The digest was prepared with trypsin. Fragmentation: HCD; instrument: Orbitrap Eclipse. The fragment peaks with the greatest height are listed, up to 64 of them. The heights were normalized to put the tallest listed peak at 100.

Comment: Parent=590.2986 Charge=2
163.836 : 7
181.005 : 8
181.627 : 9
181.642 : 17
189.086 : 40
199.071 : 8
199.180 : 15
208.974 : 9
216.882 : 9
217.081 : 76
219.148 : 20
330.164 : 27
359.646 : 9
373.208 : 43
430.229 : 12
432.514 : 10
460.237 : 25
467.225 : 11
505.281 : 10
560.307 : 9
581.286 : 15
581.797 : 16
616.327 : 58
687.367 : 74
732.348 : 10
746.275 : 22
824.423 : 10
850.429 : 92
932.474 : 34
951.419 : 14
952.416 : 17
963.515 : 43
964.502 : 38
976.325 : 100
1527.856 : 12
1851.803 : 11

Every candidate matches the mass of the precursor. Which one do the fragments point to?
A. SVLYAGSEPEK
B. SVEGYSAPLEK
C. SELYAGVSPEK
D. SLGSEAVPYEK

C (SELYAGVSPEK).

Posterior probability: 99%
Peak annotations: a2 = 189.086; b2-H2O = 199.071; b2 = 217.081; b3 = 330.164; y3 = 373.208; y4 = 460.237; p-H2O^2 = 581.286; y6 = 616.327; y7 = 687.367; y8 = 850.429; y9 = 963.515